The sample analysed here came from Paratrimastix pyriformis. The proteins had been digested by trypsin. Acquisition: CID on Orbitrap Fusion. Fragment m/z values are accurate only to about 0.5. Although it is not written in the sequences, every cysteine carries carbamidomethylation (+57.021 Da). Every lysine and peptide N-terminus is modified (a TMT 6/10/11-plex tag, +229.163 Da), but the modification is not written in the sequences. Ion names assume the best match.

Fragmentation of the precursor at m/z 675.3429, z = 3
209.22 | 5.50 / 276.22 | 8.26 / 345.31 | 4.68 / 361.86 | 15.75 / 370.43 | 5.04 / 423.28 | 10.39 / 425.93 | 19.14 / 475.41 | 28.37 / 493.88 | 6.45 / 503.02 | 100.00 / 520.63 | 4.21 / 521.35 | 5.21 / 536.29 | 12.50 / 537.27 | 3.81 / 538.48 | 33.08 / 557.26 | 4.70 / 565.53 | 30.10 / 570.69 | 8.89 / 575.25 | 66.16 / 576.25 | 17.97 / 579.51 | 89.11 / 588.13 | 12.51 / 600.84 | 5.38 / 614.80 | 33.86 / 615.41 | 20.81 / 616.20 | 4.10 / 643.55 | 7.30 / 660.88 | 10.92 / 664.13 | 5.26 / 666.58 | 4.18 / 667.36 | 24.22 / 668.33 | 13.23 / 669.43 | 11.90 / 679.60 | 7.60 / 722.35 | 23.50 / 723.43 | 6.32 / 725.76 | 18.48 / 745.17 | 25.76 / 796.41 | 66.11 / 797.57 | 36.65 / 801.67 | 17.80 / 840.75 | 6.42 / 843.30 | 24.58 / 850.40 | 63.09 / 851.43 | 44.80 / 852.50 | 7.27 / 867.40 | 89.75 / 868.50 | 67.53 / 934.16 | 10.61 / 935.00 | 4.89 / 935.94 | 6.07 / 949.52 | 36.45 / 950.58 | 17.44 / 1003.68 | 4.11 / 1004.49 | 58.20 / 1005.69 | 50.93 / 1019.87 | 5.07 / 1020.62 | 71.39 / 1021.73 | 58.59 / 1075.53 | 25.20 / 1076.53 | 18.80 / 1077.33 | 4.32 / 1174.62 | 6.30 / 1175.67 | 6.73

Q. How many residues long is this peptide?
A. 15 residues.

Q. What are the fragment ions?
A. y3 423.28, y4 536.29, y5 667.36, y6 796.41, y7 867.40, y8 1004.49, y8++ 503.02, y9 1075.53, y9++ 538.48, y10 1174.62, y10++ 588.13, y12++ 725.76, b1 345.31, b3 575.25, b4 722.35, b4++ 361.86, b5 850.40, b6 949.52, b6++ 475.41, b7 1020.62, b8++ 579.51, b9++ 614.80, b10++ 679.60, b11++ 745.17, b12++ 801.67, y8-H2O++ 493.88, b3-H2O 557.26, b5++ or y7-NH3++ 425.93, y4 M+1 537.27, b3 M+1 576.25, y5 M+1 668.33, b4 M+1 723.43, y6 M+1 797.57, b6 M+1 950.58, b7 M+1 1021.73, y9 M+1 1076.53

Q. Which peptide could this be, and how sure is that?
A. DTEFQVAHAEMLTFR, 99%

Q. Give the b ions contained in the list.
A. b1, b3, b4, b5, b6, b7, b8, b9, b10, b11 and b12.